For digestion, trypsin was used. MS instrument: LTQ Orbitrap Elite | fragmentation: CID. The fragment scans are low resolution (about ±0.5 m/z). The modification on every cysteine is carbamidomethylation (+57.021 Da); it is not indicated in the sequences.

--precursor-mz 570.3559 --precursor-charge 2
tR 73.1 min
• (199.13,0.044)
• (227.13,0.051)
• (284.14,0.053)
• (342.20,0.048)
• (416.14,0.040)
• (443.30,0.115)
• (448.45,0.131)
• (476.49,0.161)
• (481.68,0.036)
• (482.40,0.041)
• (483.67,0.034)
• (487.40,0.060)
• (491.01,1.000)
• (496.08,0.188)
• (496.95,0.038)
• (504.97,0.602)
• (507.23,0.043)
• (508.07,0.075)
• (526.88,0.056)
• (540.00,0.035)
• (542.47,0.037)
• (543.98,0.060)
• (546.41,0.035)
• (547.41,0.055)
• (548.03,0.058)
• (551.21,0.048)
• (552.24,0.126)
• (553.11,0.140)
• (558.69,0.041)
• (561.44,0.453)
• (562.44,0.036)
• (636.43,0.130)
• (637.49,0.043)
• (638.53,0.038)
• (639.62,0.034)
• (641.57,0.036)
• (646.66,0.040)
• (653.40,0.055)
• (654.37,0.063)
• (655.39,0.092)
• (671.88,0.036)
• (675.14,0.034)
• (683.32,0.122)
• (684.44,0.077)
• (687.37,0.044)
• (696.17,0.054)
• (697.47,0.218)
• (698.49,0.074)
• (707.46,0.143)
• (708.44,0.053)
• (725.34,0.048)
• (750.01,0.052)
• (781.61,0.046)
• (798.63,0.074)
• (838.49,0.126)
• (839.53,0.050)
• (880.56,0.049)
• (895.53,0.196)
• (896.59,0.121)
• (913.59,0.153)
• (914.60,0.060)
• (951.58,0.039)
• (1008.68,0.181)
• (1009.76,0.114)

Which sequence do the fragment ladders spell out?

The neutral mass of the precursor (m/z 570.3559, 2+) is 1138.697 Da.

y ions read from the C-terminal end; the starting point is water plus a proton (19.018):
y ion 487.40: +468.38 = a gap (residues unknown)
y ion 697.47: +210.07 = a gap that could be L/I + P
y ion 798.63: +101.16 = T
y ion 913.59: +114.96 = D
MH+ exceeds the last y ion by 226.11, corresponding to a gap that could be E + P, or L/I + L/I

b ladder as read from the N-terminus, with a proton (1.007) as the base:
b ion 443.30: +442.29 = a gap (residues unknown)
b ion 653.40: +210.10 = a gap that could be L/I + P
b ion 895.53: +242.13 = a gap that could be E + L/I, or K/Q + N
b ion 1008.68: +113.15 = L/I
Remaining mass between the last b ion and MH+ - H2O: 113.01 = L/I

Partial sequence: <gap 226.11>DT<gap 210.10><gap 242.13>LL. Mass does not tell L from I, so L stands for either.

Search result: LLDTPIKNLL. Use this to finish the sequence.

LL weighs 226.168, for the gap of 226.11.
PI weighs 210.137, for the gap of 210.10.
KN weighs 242.138, for the gap of 242.13.
Peptide mass: 1138.696 Da (calculated).

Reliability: firm, 99%
Ion assignments: {"a2": 199.13, "b4": 443.30, "b8++ or y8-H2O++": 448.45, "y4": 487.40, "b9++ or y9-H2O++": 504.97, "precursor-H2O++": 561.44, "b6": 653.40, "y6": 697.47, "y6 iso1": 698.49, "y7": 798.63, "b8": 895.53, "y8": 913.59, "y8 iso1": 914.60, "b9": 1008.68, "b9 iso1": 1009.76}